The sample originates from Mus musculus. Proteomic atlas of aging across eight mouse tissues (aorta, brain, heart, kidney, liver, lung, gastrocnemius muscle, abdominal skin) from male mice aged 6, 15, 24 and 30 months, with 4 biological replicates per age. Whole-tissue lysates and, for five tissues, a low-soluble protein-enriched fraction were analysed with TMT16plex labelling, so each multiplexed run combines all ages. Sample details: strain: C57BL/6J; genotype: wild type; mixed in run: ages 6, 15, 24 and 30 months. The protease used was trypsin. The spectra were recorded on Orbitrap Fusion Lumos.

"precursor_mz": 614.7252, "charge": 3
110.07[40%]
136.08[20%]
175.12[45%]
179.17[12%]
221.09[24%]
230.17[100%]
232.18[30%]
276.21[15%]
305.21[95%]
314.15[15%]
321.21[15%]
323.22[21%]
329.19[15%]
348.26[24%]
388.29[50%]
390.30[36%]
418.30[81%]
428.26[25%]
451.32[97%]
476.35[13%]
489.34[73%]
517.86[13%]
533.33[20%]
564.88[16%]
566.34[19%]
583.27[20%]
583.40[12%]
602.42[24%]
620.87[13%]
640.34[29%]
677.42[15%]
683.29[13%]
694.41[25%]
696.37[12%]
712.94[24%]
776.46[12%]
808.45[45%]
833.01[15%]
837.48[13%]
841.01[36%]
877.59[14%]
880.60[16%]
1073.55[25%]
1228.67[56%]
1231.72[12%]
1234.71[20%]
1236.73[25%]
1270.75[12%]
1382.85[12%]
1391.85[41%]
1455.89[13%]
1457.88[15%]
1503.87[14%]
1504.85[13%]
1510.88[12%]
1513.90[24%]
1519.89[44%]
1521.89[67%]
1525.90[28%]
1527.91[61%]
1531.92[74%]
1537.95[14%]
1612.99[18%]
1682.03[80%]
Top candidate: [TMTpro]-LALK[TMTpro]NQDK[TMTpro]
P(correct): 99%
PTMs: a TMTpro tag on the N-terminus, a TMTpro tag on K4 and a TMTpro tag on K8
Elemental formula: C64[13C]21H147N15[15N]6O22
Theoretical neutral mass: 1841.1556 Da
Precursor error: -1.0 ppm
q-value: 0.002
Protein: Serine (or cysteine) peptidase inhibitor, clade A, member 3K (Serpina3k, A0A0R4J0I1)
Position in protein: 63-70
Precursor neutral mass: 1841.154 Da
Fragment ions: 451.32 = y1 +K[TMTpro], 566.34 = y2 +D, 694.41 = y3 +Q, 808.45 = y4 +N, 620.87 = y5++ +K[TMTpro], 677.42 = y6++ +L, 712.94 = y7++ +A, 418.30 = b1 +[TMTpro]-L, 489.34 = b2 +A, 602.42 = b3 +L, 517.86 = b4++ +K[TMTpro], 1391.85 = b7 +NQD, 390.30 = a1, 305.21 = intact tag